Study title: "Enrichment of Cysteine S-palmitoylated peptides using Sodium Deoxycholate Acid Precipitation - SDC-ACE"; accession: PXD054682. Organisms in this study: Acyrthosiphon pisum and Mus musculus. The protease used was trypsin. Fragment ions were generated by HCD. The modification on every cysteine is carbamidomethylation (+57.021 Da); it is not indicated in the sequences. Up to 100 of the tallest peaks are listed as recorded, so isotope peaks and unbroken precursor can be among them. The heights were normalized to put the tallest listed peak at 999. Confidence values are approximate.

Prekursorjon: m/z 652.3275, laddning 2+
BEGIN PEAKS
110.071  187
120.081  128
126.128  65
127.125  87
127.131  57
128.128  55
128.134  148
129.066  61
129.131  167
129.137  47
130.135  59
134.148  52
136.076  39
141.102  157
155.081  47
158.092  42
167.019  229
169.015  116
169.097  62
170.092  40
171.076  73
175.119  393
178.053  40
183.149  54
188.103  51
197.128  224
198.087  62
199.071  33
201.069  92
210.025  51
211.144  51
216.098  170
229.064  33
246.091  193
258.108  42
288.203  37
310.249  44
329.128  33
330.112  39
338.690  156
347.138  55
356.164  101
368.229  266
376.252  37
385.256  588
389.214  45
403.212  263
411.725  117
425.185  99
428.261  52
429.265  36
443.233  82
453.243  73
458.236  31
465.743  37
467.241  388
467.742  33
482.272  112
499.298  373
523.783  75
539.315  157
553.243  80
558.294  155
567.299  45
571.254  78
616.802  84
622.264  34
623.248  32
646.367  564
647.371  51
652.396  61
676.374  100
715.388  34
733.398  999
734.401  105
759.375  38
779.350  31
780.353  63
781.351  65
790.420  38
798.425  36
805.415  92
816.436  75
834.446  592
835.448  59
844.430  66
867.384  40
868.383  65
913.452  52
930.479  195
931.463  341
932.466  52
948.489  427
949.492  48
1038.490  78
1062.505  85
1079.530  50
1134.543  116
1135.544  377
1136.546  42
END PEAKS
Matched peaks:
y1 175.12
y2 288.20
y3 385.26
y4 499.30
y5 646.37
y6 733.40
y7 834.45
y8 948.49
y9 1079.53
b3 356.16
b5 571.25
y1-NH3 158.09
y3-NH3 368.23
y4-NH3 482.27
y6-H2O 715.39
y7-H2O 816.44
y8-H2O 930.48
y8-NH3 931.46
y8-H2O^2 465.74
y9-NH3 1062.51
b5-H2O 553.24
a2 197.13
PL-CO internal 183.15
NT-CO internal 188.10
NT-H2O internal 198.09
PL internal 211.14
NT internal 216.10
MN internal 246.09
MNT-H2O internal 329.13
MNT internal 347.14
imm F 120.08
y5+i 647.37
y6+i 734.40
y7+i 835.45
y8-NH3+i 932.47
y8+i 949.49
Peptide call: (-17.03)-QIMNTSFNPLR
Assignment confidence: 0.99
Could also be: none found
Monoisotopic mass: 1302.6391 Da
Precursor mass error: +1.1 ppm
Explained intensity: 55%
Cleavages seen: 9 of 10
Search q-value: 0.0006
Source protein: Lipase maturation factor 1 (Lmf1, Q3U3R4)
Order not shown by the fragments: Q1-I2